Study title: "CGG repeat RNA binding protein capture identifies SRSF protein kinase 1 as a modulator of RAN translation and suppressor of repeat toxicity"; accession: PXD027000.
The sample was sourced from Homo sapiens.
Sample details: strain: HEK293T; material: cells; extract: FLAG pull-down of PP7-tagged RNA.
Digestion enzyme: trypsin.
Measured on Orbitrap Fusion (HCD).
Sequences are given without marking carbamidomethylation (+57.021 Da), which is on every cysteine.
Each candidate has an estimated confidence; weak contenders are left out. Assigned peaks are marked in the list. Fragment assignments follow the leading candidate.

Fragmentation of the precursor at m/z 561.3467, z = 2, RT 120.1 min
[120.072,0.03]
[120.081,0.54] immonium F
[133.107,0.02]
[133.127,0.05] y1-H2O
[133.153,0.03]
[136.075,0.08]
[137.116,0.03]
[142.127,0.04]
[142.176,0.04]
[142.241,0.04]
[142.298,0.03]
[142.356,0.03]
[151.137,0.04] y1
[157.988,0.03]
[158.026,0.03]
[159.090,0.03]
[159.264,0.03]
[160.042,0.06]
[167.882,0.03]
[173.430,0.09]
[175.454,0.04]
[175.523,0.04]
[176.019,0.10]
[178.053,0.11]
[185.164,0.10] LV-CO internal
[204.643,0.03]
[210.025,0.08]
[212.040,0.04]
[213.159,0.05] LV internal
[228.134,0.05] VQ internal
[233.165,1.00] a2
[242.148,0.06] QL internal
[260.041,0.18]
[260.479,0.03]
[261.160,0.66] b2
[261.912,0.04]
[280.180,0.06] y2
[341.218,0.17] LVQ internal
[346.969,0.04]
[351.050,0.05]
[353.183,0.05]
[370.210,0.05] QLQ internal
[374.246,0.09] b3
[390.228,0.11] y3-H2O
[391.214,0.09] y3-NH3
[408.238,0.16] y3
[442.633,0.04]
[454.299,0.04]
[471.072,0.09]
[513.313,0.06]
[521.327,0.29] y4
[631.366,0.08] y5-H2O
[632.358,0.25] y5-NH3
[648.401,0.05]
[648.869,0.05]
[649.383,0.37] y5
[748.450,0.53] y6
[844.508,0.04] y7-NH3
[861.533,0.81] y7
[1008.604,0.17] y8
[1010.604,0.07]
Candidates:
1. LFLVQLQEK(+4.03) (99%)
Formula: C53H84[2H]4N12O14
Precursor error: -0.5 ppm
Bond coverage: 8 of 8
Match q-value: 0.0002
Protein: Cleavage and polyadenylation specificity factor subunit 5 (NUDT21, O43809)
Protein's organism: Homo sapiens
Measured neutral mass: 1120.679 Da
Order taken from the database: none